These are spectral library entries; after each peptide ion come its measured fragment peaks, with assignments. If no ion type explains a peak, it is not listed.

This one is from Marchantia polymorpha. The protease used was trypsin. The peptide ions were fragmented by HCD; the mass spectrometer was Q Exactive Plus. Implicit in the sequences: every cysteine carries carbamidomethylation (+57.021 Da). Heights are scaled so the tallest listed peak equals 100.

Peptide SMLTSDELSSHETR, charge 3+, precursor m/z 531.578
102.0553	10	Imm-E
104.0532	6	Imm-M
110.0715	16	Imm-H
158.0921	8	y1-NH3
171.0760	7	int(TS-H2O)
173.1284	6	int(LS-CO)
175.1188	31	y1
185.0553	5	int(SD-H2O)
187.1442	14	int(LT-CO)
189.0873	5	int(TS)
191.0844	100	a2
197.1275	8	int(LT-H2O)
201.1233	7	int(LS)
203.0657	10	int(SD)
215.1389	23	int(LT)
219.0789	55	b2
245.0763	10	int(DE)
276.1661	25	y2
286.1014	7	int(TSD-H2O)
304.1142	6	int(TSD)
332.1086	8	int(SDE)
332.1620	6	b3
358.1598	6	int(DEL)
405.2096	8	y3
415.2102	11	y7²⁺
433.1561	10	int(TSDE)
470.7273	8	y8-H2O²⁺
537.2471	7	y9²⁺
542.2660	13	y4
571.7552	9	y10-H2O²⁺
580.7623	29	y10²⁺
629.3002	23	y5
631.2841	50	y11²⁺
679.3237	6	y12-NH3²⁺
687.8221	24	y12²⁺
716.3322	59	y6
829.4168	30	y7
940.4491	6	y8-H2O
958.4617	11	y8
1073.4722	12	y9
1160.5067	18	y10
Match confidence: confident, 99%

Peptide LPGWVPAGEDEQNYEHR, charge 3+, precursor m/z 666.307
101.0712	7	Imm-Q
102.0552	11	Imm-E
110.0712	7	Imm-H
136.0754	7	Imm-Y
141.1019	6	int(PA-CO)
155.0812	8	int(PG)
159.0910	15	Imm-W
169.0967	7	int(PA)
175.1185	15	y1
183.1487	17	a2
187.0709	3	int(GE)
211.1433	13	b2
226.1180	7	int(PAG)
244.1077	15	int(GW)
268.1654	4	b3
312.1769	17	y2
341.1601	32	int(PGW)
343.1748	3	int(GWV)
355.1598	5	int(PAGE)
415.1807	4	y6-NH3²⁺
426.2495	10	a4
440.2282	23	int(PGWV)
441.2239	12	y3
454.2432	8	b4
470.1870	10	int(PAGED)
525.3211	6	a5
545.7296	3	y8²⁺
553.3118	12	b5
599.2292	3	int(PAGEDE)
604.2829	10	y4
638.7609	9	y10²⁺
674.2823	8	y11²⁺
713.7994	7	y12-H2O²⁺
714.2958	17	y12-NH3²⁺
718.3245	15	y5
721.4031	4	b7
722.8062	100	y12²⁺
772.3391	18	y13²⁺
829.3582	5	y6-NH3
846.3821	10	y6
893.8942	6	y15²⁺
975.4283	8	y7
1022.4969	4	b10
1090.4479	6	y8
1276.5209	6	y10
1347.5393	3	y11
1444.6118	13	y12
Match confidence: probable, 90%

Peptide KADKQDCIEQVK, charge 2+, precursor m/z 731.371
129.1020	100	y1-H2O
130.0859	16	y1-NH3
147.1125	48	y1
200.1389	19	b2
246.1797	38	y2
315.1647	51	b3
357.2119	18	y3-NH3
374.2397	27	y3
443.2592	20	b4
503.2837	27	y4
553.3011	17	b5-H2O
574.2860	21	y9²⁺
598.3551	19	y5-H2O
608.7822	46	b10²⁺
631.8010	36	y10²⁺
658.3205	33	b11²⁺
667.3245	56	y11²⁺
686.3456	17	b6
722.3718	22	p-H2O²⁺
722.8573	95	p-NH3²⁺
776.3959	33	y6
891.4176	29	y7
1019.4741	36	y8
1088.4907	32	b9
1147.5679	34	y9
1216.5592	47	b10
1262.5878	24	y10
1315.6132	25	b11
Match confidence: confident, 99%

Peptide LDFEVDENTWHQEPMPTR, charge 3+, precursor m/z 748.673
102.0553	7	Imm-E
110.0712	8	Imm-H
120.0806	100	Imm-F
159.0912	7	Imm-W
171.1120	6	int(PT-CO)
175.1184	15	y1
199.1070	4	int(PT)
201.1227	31	a2
229.1176	43	b2
235.1068	12	int(DF-CO)
245.0759	4	int(DE)
249.1224	24	int(FE-CO)
263.1013	9	int(DF)
277.1172	39	int(FE)
356.1936	5	y3-NH3
373.2193	17	y3
376.1855	20	b3
392.1441	12	int(DFE)
460.1650	4	int(DENT)
477.2335	5	a4
487.2165	3	b4-H2O
491.2148	5	int(DFEV)
498.2389	17	y8²⁺
505.2264	10	b4
591.2761	4	y9²⁺
601.3106	48	y5
641.8040	5	y10²⁺
698.8278	12	y11²⁺
730.3527	19	y6
754.3367	7	y12-H2O²⁺
754.8369	9	y12-NH3²⁺
763.3445	18	y12²⁺
811.8494	4	y13-H2O²⁺
820.8568	51	y13²⁺
858.4111	28	y7
861.3920	5	y14-H2O²⁺
870.3914	55	y14²⁺
925.9022	8	y15-H2O²⁺
926.4013	12	y15-NH3²⁺
934.9128	24	y15²⁺
995.4708	32	y8
999.9302	4	y16-NH3²⁺
1008.4473	21	y16²⁺
1065.9595	13	y17²⁺
1181.5526	15	y9
1396.6406	5	y11
Match confidence: confident, 99%

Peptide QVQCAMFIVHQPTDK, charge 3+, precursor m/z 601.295
101.0712	61	a1
104.0530	36	Imm-M
110.0714	42	Imm-H
120.0807	100	Imm-F
129.1021	85	y1-H2O
130.0860	19	y1-NH3
147.1125	44	y1
200.1389	53	a2
210.1227	12	b2-H2O
211.1073	26	b2-NH3
228.1341	23	b2
262.1373	19	y2
339.1638	23	b3-NH3
363.1145	11	int(CAM)
363.1776	16	y6²⁺
412.7160	18	y7²⁺
460.2397	56	y4
542.7935	19	y9²⁺
569.2505	15	b5-H2O
571.2708	23	y5-NH3
588.2929	13	y5
595.2925	32	p-H2O³⁺
608.3126	17	y10²⁺
643.8263	18	y11²⁺
700.2860	16	b6-H2O
711.3531	17	b12-H2O²⁺
723.8448	19	y12²⁺
724.3517	23	y12²⁺ M+1
725.3578	37	y6
779.3680	36	y13-NH3²⁺
824.4282	29	y7
847.3561	19	b7-H2O
937.5122	21	y8
960.4366	11	b8-H2O
1084.5703	16	y9
Match confidence: confident, 99%